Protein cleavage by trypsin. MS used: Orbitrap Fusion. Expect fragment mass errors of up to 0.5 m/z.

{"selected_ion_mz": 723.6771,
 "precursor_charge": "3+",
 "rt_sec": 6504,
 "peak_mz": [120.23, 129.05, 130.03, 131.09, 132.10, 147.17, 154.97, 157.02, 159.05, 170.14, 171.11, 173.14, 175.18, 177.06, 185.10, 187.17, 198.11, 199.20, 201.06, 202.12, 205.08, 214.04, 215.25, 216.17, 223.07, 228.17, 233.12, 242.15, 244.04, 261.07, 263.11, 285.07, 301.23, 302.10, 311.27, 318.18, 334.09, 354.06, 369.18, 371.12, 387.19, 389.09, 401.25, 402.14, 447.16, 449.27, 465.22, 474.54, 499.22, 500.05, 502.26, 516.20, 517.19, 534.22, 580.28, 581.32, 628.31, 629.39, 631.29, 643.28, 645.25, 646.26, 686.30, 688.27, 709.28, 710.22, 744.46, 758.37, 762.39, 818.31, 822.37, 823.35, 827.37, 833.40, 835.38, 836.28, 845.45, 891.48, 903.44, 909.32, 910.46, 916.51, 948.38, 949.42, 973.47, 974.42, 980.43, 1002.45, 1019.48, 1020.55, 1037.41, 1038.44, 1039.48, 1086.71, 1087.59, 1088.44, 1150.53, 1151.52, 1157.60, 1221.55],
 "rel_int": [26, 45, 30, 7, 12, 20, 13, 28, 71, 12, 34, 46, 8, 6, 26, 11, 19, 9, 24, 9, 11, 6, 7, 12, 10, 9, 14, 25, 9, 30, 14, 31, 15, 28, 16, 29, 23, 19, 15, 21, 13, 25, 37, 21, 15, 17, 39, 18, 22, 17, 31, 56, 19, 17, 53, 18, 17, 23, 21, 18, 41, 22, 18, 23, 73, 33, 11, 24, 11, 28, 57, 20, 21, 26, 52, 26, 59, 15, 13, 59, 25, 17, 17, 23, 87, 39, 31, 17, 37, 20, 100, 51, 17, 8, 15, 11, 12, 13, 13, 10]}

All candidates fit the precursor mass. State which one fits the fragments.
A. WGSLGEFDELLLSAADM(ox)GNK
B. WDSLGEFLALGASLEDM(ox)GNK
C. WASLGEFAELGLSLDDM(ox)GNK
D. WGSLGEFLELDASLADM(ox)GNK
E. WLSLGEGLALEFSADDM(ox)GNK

(B)
Matched b and y ions: 9 for A, 21 for B, 7 for C, 12 for D and 12 for E.

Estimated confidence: almost certain, 99%
Assigned peaks: 129.05: y1-18 | 147.17: y1 | 159.05: imm W | 233.12: y4^2 | 261.07: y2 | 302.10: b2 | 318.18: y3 | 371.12: b3-18 | 389.09: b3 | 447.16: y4-18 | 465.22: y4 | 502.26: b4 | 580.28: y5 | 581.32: y5 13C | 688.27: b6 | 709.28: y6 | 710.22: y6 13C | 822.37: y7 | 823.35: y7 13C | 835.38: b7 | 836.28: b7 13C | 909.32: y8 | 910.46: y8 13C | 948.38: b8 | 980.43: y9 | 1019.48: b9 | 1020.55: b9 13C | 1037.41: y10 | 1038.44: y10 13C | 1150.53: y11 | 1221.55: y12